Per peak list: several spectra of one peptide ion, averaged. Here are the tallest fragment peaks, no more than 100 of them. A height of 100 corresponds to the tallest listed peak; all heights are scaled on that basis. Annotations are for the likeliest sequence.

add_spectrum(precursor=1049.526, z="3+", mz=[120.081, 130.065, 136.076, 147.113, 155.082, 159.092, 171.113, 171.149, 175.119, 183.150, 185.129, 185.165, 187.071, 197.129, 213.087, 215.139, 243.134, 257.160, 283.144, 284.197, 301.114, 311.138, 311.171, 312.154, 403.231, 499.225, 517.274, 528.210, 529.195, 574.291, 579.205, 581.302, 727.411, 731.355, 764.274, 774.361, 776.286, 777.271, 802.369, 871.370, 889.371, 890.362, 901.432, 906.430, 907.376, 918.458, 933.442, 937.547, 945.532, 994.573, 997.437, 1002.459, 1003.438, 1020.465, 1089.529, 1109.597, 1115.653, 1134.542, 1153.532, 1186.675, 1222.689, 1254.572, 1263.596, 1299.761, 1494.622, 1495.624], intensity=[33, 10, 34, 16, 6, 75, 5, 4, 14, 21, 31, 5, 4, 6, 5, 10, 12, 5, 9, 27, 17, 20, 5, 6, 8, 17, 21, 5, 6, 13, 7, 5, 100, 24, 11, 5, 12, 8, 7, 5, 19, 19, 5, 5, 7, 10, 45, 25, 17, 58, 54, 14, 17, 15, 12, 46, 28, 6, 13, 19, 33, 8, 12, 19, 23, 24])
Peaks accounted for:
147.113 → y1+ +K
403.231 → y4+ +GAQ
517.274 → y5+ +N
727.411 → y7+ +PL
937.547 → y9+ +PL
994.573 → y10+ +G
1109.597 → y11+ +D
1222.689 → y12+ +I
301.114 → b3+ +N[+0.9840]GQ
579.205 → b5+ +YD
907.376 → b8+ +NTI
1020.465 → b9+ +I
257.160 → y2-H2O+
776.286 → b7-H2O+
777.271 → b7-NH3+
889.371 → b8-H2O+
890.362 → b8-NH3+
1002.459 → b9-H2O+
1003.438 → b9-NH3+
1263.596 → b11-NH3+
155.082 → int GP
171.113 → int AV
197.129 → int TI-H2O
215.139 → int TI
284.197 → int AVI
581.302 → int PLNGAQ
120.081 → Imm-F
136.076 → Imm-Y
Peptide: N[+0.9840]GQYDNTIILFTSDNGAVIDGPLPLNGAQK
Confidence in the match: probable, 90%
Close rivals: nothing close
Modifications: deamidation on N1; Formula: C138H216N36O48; Theoretical neutral mass: 3145.5568 Da; Source protein: Uncharacterized sulfatase YdeN (ydeN, P77318); Location: 332-361; Species: Escherichia coli; Order not fixed by the main ion series: N1-Q3, Y4-D5, N6-I8, L10-V18, P22-L23, P24-L25, G27-Q29

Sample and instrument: The sample analysed here came from Escherichia coli. For these spectra the fragmentation method was HCD.